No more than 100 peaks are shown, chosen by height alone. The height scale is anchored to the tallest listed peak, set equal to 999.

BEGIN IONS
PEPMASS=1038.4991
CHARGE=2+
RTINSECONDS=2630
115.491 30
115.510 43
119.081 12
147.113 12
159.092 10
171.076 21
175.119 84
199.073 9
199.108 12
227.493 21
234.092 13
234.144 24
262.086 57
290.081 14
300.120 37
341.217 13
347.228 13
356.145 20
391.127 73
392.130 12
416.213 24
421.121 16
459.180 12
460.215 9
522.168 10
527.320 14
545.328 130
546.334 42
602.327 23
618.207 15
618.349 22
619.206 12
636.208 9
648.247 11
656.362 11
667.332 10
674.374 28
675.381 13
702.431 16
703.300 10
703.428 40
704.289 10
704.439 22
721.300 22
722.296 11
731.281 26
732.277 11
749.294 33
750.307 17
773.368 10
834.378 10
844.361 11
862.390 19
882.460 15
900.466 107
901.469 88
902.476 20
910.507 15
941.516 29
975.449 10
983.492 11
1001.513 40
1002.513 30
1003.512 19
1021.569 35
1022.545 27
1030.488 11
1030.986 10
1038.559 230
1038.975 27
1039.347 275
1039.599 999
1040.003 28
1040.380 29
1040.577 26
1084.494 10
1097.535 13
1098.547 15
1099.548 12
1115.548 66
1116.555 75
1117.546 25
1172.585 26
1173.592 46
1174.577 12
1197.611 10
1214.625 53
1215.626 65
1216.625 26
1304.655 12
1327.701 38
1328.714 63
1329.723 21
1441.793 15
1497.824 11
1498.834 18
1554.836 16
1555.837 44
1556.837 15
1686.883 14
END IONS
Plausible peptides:
1. TC[Carbamidomethyl]EMGGLLVNTPEEPTLSK | 99%
Elemental formula: C87H146N22O32S2; Intensity explained: 36%; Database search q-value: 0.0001; Protein: Epoxide hydrolase 2 (EPHX2, F6QS88); Position in protein: 448-466
Peaks accounted for: y1 at 147.113; int TP at 199.108; a2 at 234.092; y2 at 234.144; b2 at 262.086; int C[Carbamidomethyl]E at 290.081; int GGLL at 341.217; y3 at 347.228; int PEE at 356.145; b3 at 391.127; b3 iso1 at 392.130; int C[Carbamidomethyl]EM at 421.121; b4 at 522.168; y5-18 at 527.320; y5 at 545.328; y5 iso1 at 546.334; b6-18 at 618.207; b6-18 iso1 at 619.206; b6 at 636.208; y6-18 at 656.362; int PEEPTL at 667.332; y6 at 674.374; y6 iso1 at 675.381; a7 at 721.300; b7-18 at 731.281; b7 at 749.294; a8 at 834.378; b8-18 at 844.361; b8 at 862.390; y8-18 at 882.460; y8 at 900.466; y8 iso1 at 901.469; y8 iso2 at 902.476; y9-18 at 983.492; y9 at 1001.513; y9 iso1 at 1002.513; y9 iso2 at 1003.512; y10-18 at 1097.535; y10-18 iso1 at 1098.547; y10-18 iso2 at 1099.548; y10 at 1115.548; y10 iso1 at 1116.555; y11-17 at 1197.611; y11 at 1214.625; y11 iso1 at 1215.626; y11 iso2 at 1216.625; y12 at 1327.701; y14 at 1497.824; y14 iso1 at 1498.834; y15 at 1554.836

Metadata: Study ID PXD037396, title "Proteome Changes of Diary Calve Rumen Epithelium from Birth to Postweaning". This sample is of Bos taurus origin. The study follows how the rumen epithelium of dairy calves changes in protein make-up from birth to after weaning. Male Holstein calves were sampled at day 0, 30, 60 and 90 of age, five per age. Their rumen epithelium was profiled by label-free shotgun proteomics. Recorded for this sample: strain: Holstein; material: rumen epithelium. The sample was digested using trypsin. Mass spectrometer: Q Exactive HF. Fragmentation method: HCD.